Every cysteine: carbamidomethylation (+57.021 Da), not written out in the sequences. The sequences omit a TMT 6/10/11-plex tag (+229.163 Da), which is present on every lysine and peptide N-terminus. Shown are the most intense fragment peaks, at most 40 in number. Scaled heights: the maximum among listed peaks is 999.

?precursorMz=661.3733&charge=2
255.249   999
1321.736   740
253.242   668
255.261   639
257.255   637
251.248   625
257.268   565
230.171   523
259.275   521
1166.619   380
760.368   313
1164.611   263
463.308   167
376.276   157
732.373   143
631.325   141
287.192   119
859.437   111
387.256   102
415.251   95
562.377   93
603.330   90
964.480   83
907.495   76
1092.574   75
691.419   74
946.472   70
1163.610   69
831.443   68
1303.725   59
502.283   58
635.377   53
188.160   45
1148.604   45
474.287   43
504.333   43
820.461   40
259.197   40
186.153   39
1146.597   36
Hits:
1. GQSEEVSK: confident, 99%
Matched intensity: 36% | Bonds covered: 7 of 7 | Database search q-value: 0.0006 | Stretches of unproven order: none
Peaks accounted for: 1321.736 [prec], 230.171 [cleaved tag], 760.368 [b5], 463.308 [y2], 376.276 [y1], 732.373 [a5], 631.325 [b4], 287.192 [b1], 859.437 [b6], 387.256 [a2], 415.251 [b2], 562.377 [y3], 603.330 [a4], 907.495 [y6], 691.419 [y4], 946.472 [b7], 831.443 [a6], 502.283 [b3], 474.287 [a3], 820.461 [y5], 259.197 [a1]

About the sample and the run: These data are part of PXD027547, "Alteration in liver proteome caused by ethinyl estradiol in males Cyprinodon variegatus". Origin (species): Cyprinodon variegatus. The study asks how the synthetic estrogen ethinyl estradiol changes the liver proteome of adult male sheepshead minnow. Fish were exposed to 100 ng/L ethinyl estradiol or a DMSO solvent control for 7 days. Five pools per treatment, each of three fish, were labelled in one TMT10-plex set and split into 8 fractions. Sample conditions: run type: fraction series; material: liver; sex: male; TMT mix: 5 ethinyl estradiol 100 ng/L pools and 5 solvent control (DMSO) pools; time: 7 days exposure. Enzyme used for proteolysis: trypsin. Note that the instrument was LTQ Orbitrap Elite.